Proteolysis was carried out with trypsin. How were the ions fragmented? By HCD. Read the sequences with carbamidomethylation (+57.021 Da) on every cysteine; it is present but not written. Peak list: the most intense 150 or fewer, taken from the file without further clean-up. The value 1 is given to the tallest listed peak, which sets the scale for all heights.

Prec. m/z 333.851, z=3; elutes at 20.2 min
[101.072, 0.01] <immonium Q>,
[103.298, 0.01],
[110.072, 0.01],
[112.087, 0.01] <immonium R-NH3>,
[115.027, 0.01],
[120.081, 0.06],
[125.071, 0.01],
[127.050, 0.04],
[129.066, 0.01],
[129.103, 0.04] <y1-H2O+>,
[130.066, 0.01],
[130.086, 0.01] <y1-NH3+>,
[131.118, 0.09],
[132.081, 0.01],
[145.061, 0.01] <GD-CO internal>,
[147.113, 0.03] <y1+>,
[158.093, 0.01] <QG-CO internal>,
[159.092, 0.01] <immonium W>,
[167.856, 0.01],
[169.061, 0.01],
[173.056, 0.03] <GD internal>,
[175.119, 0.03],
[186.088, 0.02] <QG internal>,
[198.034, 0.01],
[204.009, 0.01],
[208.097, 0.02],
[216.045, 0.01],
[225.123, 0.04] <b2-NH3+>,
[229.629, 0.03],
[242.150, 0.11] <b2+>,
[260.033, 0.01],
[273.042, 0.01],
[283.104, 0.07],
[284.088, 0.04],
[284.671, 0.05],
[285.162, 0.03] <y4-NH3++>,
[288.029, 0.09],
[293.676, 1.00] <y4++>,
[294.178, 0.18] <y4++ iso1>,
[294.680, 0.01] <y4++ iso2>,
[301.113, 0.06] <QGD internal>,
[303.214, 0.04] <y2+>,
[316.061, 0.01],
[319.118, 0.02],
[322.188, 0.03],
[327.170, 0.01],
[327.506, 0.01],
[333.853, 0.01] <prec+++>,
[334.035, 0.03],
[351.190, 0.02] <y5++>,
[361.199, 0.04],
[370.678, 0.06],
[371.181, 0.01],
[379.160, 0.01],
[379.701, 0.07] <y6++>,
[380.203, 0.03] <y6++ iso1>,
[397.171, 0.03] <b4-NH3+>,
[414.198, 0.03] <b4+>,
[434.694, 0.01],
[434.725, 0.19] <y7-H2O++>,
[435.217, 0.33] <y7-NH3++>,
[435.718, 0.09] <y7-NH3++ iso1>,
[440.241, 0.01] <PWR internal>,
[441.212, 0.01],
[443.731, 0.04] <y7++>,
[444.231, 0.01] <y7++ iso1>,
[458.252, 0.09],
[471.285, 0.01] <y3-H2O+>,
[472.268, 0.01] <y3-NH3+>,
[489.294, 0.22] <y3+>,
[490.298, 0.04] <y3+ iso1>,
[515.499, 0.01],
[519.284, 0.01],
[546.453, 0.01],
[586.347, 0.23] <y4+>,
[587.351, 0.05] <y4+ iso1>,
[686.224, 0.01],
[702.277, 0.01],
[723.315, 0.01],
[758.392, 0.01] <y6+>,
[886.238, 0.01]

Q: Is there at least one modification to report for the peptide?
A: Nope.

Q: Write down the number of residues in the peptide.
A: Residue count: 8.

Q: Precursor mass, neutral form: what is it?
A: Mass (neutral) 998.531 Da, computed as (m/z − 1.00728) × 3.

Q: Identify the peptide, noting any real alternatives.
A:
1. LQGDPWRK (99%)

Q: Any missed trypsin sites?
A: The peptide has 1, after R7.

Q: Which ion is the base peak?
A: Ion: y4++. m/z: 293.676. Corresponds to the last 4 residues (PWRK), charge 2+.